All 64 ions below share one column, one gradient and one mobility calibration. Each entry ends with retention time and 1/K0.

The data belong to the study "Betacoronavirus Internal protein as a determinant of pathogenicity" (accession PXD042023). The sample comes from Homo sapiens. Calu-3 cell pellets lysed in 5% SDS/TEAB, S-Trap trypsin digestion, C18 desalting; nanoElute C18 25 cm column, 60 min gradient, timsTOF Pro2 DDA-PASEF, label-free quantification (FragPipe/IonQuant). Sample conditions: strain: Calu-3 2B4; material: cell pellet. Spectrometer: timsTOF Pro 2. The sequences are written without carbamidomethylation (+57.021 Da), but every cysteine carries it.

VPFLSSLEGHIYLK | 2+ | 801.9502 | 44.8 min | 1.129
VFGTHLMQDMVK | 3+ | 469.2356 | 34.7 min | 0.815
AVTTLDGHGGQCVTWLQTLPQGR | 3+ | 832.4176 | 39.9 min | 1.073
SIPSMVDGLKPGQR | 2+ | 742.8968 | 30.0 min | 1.043
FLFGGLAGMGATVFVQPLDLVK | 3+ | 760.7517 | 57.9 min | 1.004
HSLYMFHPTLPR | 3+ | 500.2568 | 31.5 min | 0.871
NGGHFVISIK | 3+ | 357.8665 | 24.7 min | 0.759
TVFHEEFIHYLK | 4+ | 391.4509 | 34.7 min | 0.759
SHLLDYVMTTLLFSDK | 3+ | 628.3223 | 53.7 min | 0.902
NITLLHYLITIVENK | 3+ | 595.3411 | 53.8 min | 0.856
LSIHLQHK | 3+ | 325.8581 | 12.3 min | 0.666
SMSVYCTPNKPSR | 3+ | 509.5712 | 16.6 min | 0.798
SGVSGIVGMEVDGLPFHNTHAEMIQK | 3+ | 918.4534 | 42.0 min | 1.079
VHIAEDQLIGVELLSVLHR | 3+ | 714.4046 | 49.1 min | 1.013
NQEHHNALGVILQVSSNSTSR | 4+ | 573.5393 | 31.6 min | 0.893
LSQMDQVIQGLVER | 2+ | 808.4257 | 45.6 min | 1.058
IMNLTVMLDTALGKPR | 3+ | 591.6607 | 48.8 min | 0.917
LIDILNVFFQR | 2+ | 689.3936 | 56.0 min | 0.973
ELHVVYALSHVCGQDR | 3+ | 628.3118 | 31.2 min | 0.922
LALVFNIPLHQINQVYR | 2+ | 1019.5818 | 47.8 min | 1.255
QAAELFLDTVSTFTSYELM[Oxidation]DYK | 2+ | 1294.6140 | 56.1 min | 1.345
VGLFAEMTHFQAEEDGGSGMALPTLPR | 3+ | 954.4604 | 49.5 min | 1.200
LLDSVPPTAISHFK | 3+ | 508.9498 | 36.0 min | 0.873
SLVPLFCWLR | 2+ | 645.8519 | 53.3 min | 0.939
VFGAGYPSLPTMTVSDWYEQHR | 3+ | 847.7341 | 46.7 min | 1.062
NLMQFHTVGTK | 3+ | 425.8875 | 24.5 min | 0.743
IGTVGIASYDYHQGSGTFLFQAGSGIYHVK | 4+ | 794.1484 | 43.4 min | 1.061
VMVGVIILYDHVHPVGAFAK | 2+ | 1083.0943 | 44.9 min | 1.330
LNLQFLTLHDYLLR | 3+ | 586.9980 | 49.5 min | 0.895
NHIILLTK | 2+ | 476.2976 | 21.0 min | 0.852
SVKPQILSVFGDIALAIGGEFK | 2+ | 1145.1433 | 57.3 min | 1.321
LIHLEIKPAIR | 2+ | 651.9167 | 30.3 min | 0.966
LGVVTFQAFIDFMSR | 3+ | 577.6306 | 57.0 min | 0.868
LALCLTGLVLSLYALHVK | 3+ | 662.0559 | 55.6 min | 0.975
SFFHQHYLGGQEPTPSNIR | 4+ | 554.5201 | 29.0 min | 0.882
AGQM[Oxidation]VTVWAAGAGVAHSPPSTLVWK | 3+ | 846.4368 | 42.1 min | 1.107
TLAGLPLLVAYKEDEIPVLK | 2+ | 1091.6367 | 50.8 min | 1.378
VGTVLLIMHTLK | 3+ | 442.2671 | 40.4 min | 0.810
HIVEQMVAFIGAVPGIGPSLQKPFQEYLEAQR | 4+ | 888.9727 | 55.2 min | 1.115
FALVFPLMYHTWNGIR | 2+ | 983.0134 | 51.6 min | 1.263
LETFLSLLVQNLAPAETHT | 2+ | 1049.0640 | 58.4 min | 1.213
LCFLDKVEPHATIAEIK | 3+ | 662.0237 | 38.4 min | 0.980
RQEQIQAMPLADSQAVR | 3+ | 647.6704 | 28.0 min | 0.930
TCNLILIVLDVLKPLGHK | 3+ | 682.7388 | 56.7 min | 0.966
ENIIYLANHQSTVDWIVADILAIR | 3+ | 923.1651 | 56.9 min | 1.161
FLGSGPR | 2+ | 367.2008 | 14.9 min | 0.731
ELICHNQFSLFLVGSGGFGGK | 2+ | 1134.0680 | 47.4 min | 1.256
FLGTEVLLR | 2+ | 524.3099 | 42.9 min | 0.893
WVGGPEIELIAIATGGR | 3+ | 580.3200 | 53.0 min | 0.877
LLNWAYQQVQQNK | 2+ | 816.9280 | 36.1 min | 1.068
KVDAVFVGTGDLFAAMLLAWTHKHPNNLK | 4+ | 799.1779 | 51.7 min | 1.031
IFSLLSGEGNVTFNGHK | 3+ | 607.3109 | 40.0 min | 0.897
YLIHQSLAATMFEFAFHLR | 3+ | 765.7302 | 52.0 min | 1.061
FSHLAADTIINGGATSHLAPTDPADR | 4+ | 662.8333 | 36.2 min | 0.962
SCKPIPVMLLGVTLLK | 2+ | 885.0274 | 50.1 min | 1.144
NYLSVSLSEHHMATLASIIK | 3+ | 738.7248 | 42.3 min | 0.978
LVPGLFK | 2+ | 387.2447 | 33.4 min | 0.739
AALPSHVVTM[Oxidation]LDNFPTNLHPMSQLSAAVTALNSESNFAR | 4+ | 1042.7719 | 50.8 min | 1.199
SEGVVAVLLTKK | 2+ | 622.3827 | 32.7 min | 0.977
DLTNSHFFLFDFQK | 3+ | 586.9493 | 49.2 min | 0.843
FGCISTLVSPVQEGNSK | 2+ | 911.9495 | 38.9 min | 1.116
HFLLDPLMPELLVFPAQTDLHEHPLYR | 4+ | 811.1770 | 52.7 min | 1.072
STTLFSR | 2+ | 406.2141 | 19.7 min | 0.753
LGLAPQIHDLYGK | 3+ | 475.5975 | 35.7 min | 0.823